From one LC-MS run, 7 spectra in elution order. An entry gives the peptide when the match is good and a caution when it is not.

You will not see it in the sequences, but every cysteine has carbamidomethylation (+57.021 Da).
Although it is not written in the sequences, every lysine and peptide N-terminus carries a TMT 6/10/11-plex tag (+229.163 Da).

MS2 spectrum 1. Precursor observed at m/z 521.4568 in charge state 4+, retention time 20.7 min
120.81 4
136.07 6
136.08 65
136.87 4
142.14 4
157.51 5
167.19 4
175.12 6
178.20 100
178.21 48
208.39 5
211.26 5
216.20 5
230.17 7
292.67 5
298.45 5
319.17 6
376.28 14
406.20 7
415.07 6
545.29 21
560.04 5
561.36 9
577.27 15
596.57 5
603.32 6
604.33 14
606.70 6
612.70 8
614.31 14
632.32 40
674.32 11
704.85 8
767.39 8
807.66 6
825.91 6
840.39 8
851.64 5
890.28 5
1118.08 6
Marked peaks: nothing assigned
Rank 1: no confident match

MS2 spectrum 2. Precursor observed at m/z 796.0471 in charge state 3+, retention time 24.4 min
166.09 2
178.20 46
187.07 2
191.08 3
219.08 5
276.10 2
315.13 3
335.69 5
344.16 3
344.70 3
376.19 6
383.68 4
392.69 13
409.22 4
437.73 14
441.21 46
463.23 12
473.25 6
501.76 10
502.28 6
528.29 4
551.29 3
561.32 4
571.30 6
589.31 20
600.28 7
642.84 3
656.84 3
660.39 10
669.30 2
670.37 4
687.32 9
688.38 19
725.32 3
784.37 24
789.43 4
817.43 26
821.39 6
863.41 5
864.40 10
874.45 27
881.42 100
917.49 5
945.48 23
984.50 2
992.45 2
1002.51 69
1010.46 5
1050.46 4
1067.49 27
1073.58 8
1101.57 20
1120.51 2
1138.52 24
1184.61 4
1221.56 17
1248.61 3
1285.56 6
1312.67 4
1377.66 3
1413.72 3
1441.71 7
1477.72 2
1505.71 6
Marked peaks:
y4	376.19
y5 +S	463.23
y6 +H	600.28
y7 +S	687.32
y7(2+)	344.16
y8 +P	784.37
y8(2+)	392.69
y9 +P	881.42
y9(2+)	441.21
y10 +E	1010.46
y11 +G	1067.49
y12 +A	1138.52
y13 +M[+15.9949]	1285.56
b3 +GSQ	502.28
b4 +S	589.31
b5 +V	688.38
b6 +E	817.43
b7 +G	874.45
b8 +A	945.48
b9 +G	1002.51
b10 +V	1101.57
b11 +M[+15.9949]	1248.61
b14 +AGE	1505.71
y7-H2O	669.30
y8-H2O(2+)	383.68
y9-H2O	863.41
y9-NH3	864.40
y10-H2O	992.45
y12-H2O	1120.51
y13-CH4SO	1221.56
y15-CH4SO	1377.66
b4-H2O	571.30
b5-H2O	670.37
b9-H2O	984.50
b11-CH4SO	1184.61
b13-CH4SO	1312.67
b14-CH4SO	1441.71
a4	561.32
a5	660.39
a6	789.43
a8	917.49
a10	1073.58
a14	1477.72
int. EG	187.07
int. M[+15.9949]A-CO	191.08
int. M[+15.9949]A	219.08
int. M[+15.9949]AG	276.10
int. EGAG	315.13
Rank 1: GSQSVEGAGVM[+15.9949]AGEPPSHSSGGR (99%)
Protein match: WASH complex subunit 2 (Washc2, Q6PGL7)

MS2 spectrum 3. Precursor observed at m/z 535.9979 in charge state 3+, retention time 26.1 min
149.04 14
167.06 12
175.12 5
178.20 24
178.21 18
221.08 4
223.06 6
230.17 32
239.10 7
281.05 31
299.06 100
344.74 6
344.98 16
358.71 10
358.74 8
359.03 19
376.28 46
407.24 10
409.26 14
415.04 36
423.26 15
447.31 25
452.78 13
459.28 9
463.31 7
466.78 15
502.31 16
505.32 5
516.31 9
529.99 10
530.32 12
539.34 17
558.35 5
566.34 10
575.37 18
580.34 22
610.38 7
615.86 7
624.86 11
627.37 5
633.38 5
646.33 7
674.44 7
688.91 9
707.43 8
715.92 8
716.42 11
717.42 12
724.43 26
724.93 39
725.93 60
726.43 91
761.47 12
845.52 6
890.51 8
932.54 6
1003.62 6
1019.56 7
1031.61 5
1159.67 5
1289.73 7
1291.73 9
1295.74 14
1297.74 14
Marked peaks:
y1 +K	376.28
y2 +A	447.31
y3 +Q	575.37
y4 +V	674.44
y5 +S	761.47
y6 +E	890.51
y7 +E	1019.56
b2(2+) +KE	358.74
b3 +E	845.52
b3(2+)	423.26
b4 +S	932.54
b4(2+)	466.78
b5 +V	1031.61
b5(2+)	516.31
b6 +Q	1159.67
b6(2+)	580.34
b7(2+) +A	615.86
y3-NH3	558.35
a5	1003.62
prec-H2O(3+)	529.99
prec-NH3(3+)	530.32
whole tag	230.17
Rank 1: KEESVQAK (99%)

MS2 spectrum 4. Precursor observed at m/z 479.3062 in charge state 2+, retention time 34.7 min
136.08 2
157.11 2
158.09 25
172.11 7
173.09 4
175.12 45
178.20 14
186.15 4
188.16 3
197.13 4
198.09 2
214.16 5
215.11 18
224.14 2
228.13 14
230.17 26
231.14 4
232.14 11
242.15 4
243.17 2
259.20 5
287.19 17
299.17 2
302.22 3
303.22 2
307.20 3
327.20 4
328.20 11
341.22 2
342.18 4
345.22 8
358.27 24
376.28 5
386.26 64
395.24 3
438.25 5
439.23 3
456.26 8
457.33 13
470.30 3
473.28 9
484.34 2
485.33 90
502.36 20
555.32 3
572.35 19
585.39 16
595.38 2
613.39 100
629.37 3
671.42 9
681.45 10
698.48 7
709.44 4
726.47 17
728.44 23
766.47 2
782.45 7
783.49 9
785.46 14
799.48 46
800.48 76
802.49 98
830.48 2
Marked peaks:
y1 +R	175.12
y2 +G	232.14
y3 +L	345.22
y4 +Q	473.28
y5 +V	572.35
y6 +V	671.42
b1 +G	287.19
b2 +V	386.26
b3 +V	485.33
b4 +Q	613.39
b5 +L	726.47
b6 +G	783.49
y1-H2O	157.11
y1-NH3	158.09
y2-NH3	215.11
y3-NH3	328.20
y4-NH3	456.26
y5-NH3	555.32
b4-H2O	595.38
b5-NH3	709.44
b6-NH3	766.47
a1	259.20
a2	358.27
a3	457.33
a4	585.39
a5	698.48
prec-H2O(2+)	470.30
int. QL-CO	214.16
int. VQ	228.13
int. QL	242.15
int. QLG	299.17
int. VVQ	327.20
int. VQL	341.22
whole tag	230.17
Rank 1: GVVQLGR (99%)
Protein match: Complement component C9 (C9, P06683)

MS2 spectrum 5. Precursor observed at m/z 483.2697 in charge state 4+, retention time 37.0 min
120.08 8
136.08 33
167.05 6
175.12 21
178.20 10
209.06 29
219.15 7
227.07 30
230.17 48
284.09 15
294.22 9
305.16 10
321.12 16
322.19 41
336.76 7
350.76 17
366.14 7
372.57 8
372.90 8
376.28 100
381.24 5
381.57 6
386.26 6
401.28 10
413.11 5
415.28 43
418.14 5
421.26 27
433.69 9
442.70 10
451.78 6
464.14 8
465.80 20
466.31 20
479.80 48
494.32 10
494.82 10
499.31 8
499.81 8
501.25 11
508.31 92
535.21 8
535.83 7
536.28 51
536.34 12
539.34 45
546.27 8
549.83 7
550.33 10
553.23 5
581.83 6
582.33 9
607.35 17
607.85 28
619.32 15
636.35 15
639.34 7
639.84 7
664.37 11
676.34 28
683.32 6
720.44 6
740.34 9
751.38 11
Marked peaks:
y1 +K	376.28
y2 +Y	539.34
b1(2+) +K	294.22
b2(2+) +L	350.76
b3(2+) +E	415.28
b4(2+) +E	479.80
b5(2+) +G	508.31
b6(2+) +M[+15.9949]	581.83
b7(2+) +D	639.34
y3-NH3	636.35
y4-NH3	751.38
b5-H2O(2+)	499.31
imm. Y	136.08
whole tag	230.17
b5-H2O(2+) M+1	499.81
b6(2+) M+1	582.33
b7(2+) M+1	639.84
Rank 1: KLEEGM[+15.9949]DNYK (99%)
Protein match: Glutathione S-transferase omega-1 (Gsto1, O09131)

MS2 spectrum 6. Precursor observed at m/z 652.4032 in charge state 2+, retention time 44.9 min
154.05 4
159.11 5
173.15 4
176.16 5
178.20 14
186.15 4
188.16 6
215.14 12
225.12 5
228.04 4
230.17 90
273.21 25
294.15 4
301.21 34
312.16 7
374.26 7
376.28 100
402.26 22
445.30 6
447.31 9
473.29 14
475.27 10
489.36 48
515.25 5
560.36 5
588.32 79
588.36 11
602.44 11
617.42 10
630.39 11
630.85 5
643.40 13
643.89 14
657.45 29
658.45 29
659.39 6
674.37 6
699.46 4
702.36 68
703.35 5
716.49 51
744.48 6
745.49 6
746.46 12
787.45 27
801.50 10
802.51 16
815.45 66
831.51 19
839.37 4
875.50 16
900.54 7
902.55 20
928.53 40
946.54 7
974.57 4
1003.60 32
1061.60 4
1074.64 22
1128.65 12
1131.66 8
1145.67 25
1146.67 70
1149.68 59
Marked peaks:
y1 +K	376.28
y2 +I	489.36
y3 +L	602.44
y4 +N	716.49
y5 +D	831.51
y6 +A	902.55
y7 +T	1003.60
b1 +A	301.21
b2 +T	402.26
b3 +A	473.29
b4 +D	588.32
b5 +N	702.36
b6 +L	815.45
b7 +I	928.53
y4-NH3	699.46
a1	273.21
a2	374.26
a3	445.30
a5	674.37
a6	787.45
a7	900.54
prec-H2O(2+)	643.40
prec-NH3(2+)	643.89
whole tag	230.17
Rank 1: ATADNLIK (99%)
Protein match: Enoyl-CoA delta isomerase 1, mitochondrial (Eci1, P42125)

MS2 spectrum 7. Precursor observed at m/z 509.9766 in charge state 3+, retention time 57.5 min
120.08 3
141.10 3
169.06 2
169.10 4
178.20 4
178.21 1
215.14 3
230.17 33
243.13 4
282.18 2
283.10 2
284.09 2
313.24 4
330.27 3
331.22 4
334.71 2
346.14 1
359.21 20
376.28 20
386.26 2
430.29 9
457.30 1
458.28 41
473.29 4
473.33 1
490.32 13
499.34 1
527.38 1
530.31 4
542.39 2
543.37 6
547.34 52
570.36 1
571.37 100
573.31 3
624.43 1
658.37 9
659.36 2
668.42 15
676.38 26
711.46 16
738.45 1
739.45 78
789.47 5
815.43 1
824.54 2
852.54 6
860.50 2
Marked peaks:
y1 +K	376.28
y2 +N	490.32
y3 +G	547.34
y4 +E	676.38
y5 +L	789.47
y6 +A	860.50
b1 +E	359.21
b2 +V	458.28
b3 +L	571.37
b4 +P	668.42
b5 +A	739.45
b6 +L	852.54
y2-NH3	473.29
y3-NH3	530.31
y4-H2O	658.37
y4-NH3	659.36
a1	331.22
a2	430.29
a3	543.37
a5	711.46
a6	824.54
int. PA-CO	141.10
int. PA	169.10
int. LE-CO	215.14
int. LE	243.13
int. LPA	282.18
whole tag	230.17
Rank 1: EVLPALEGNK (99%)
Protein match: Prefoldin subunit 2 (Pfdn2, O70591)

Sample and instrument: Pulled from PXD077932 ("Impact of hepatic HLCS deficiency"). Sample from Mus musculus. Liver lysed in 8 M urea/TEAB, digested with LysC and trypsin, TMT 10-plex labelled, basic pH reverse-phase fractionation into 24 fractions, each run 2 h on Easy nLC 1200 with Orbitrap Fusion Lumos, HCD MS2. The sample: run type: fraction series; material: liver; genotype: Hlcs floxed; time: 24 h fasted; tmt mix: eGFP-injected control and iCre-injected Hlcs liver knockout; fraction: 3. The proteins were cleaved with trypsin. Note that the data were acquired on Orbitrap Fusion Lumos with HCD fragmentation.